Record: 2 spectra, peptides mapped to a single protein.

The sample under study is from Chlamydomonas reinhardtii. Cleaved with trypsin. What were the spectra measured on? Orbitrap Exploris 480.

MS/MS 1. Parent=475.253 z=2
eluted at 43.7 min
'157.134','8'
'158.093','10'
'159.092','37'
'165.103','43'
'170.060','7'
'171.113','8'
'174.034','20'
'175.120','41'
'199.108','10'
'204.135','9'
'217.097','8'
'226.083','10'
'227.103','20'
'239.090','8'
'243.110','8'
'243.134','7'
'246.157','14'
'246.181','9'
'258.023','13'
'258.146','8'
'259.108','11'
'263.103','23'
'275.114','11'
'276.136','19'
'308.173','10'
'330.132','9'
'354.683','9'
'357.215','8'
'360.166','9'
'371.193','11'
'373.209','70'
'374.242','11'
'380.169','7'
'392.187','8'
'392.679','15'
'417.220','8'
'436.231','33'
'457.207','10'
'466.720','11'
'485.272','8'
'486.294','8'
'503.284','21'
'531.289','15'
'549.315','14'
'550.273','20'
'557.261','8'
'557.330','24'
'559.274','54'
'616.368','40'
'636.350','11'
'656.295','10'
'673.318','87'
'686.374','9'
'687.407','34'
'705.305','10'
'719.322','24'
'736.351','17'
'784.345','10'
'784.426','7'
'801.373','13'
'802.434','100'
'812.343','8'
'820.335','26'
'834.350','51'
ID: FN(deam)ALEQVK
Confidence: 99%
Fragment annotation: 246.181: y2; 374.242: y3; 503.284: y4; 616.368: y5; 687.407: y6; 802.434: y7; 263.103: b2; 357.215: y3-NH3; 485.272: y4-H2O; 784.426: y7-H2O; 371.193: internal LEQ

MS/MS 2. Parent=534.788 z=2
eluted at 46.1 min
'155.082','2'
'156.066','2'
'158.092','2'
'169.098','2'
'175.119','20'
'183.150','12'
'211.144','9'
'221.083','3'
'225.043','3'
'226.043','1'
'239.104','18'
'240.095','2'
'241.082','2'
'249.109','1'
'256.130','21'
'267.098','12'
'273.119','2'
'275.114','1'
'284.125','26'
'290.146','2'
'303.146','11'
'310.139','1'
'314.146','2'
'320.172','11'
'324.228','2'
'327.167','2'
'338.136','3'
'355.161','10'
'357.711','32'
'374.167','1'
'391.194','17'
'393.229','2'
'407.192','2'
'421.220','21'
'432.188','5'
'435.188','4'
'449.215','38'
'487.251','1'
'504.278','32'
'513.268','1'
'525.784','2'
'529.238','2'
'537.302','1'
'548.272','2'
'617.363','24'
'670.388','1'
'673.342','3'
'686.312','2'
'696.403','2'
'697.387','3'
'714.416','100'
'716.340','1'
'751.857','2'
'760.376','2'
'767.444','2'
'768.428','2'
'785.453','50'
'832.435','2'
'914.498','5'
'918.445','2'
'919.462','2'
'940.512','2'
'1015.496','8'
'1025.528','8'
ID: (+26)-QEAPLITDR
Confidence: 85%
Fragment annotation: 175.119: y1; 290.146: y2; 391.194: y3; 504.278: y4; 617.363: y5; 714.416: y6; 357.711: y6^2; 785.453: y7; 393.229: y7^2; 914.498: y8; 155.082: b1; 284.125: b2; 355.161: b3; 158.092: y1-NH3; 273.119: y2-NH3; 374.167: y3-NH3; 487.251: y4-NH3; 696.403: y6-H2O; 697.387: y6-NH3; 767.444: y7-H2O; 768.428: y7-NH3; 267.098: b2-NH3; 338.136: b3-NH3; 435.188: b4-NH3; 548.272: b5-NH3; 256.130: a2; 327.167: a3; 525.784: precursor-H2O^2; 169.098: internal AP; 183.150: internal PL-CO; 211.144: internal PL; 324.228: internal PLI

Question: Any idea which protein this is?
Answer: Cytochrome b559 subunit alpha (psbE, P48268).

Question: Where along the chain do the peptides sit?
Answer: QEAPLITDR (61-69), FNALEQVK (70-77).

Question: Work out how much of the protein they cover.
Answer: The peptides include 17 of the 82 residues of the protein (21%).